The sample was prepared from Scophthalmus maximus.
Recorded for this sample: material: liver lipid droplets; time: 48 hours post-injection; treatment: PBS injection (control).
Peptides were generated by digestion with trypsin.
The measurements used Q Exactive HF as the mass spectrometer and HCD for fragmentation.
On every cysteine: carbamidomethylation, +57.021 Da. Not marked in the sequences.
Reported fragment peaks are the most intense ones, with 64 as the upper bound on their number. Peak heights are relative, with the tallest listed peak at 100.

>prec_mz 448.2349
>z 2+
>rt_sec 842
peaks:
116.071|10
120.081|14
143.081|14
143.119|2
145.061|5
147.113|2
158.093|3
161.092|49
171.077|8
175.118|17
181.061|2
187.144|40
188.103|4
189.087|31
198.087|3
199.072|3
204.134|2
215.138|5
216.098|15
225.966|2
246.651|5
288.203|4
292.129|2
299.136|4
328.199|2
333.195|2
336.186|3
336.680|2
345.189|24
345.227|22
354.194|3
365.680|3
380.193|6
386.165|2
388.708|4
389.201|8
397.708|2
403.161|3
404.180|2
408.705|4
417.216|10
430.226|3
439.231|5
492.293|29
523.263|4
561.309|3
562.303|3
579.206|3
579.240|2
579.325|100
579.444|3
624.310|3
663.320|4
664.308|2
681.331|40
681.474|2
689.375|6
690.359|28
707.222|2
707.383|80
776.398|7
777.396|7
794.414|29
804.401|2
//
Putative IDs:
* TSQSFGLR | high
Modifications: none
Calculated monoisotopic mass: 894.4559 Da
Intensity explained: 73%
Bonds covered: 7 of 7
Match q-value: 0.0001
Order taken from the database: none
Fragment ions: 120.081 (imm F) | 158.093 (y1-NH3) | 161.092 (a2) | 171.077 (b2-H2O) | 175.118 (y1) | 188.103 (int. SQ-CO) | 189.087 (b2) | 198.087 (int. SQ-H2O) | 216.098 (int. SQ) | 246.651 (y4(2+)) | 288.203 (y2) | 292.129 (int. SFG) | 299.136 (b3-H2O) | 328.199 (y3-NH3) | 345.189 (y6-H2O(2+)) | 345.227 (y3) | 354.194 (y6(2+)) | 386.165 (b4-H2O) | 388.708 (y7-H2O(2+)) | 389.201 (y7-NH3(2+)) | 397.708 (y7(2+)) | 404.180 (b4) | 439.231 (p-H2O(2+)) | 492.293 (y4) | 561.309 (y5-H2O) | 562.303 (y5-NH3) | 579.325 (y5) | 689.375 (y6-H2O) | 690.359 (y6-NH3) | 707.383 (y6) | 776.398 (y7-H2O) | 777.396 (y7-NH3) | 794.414 (y7)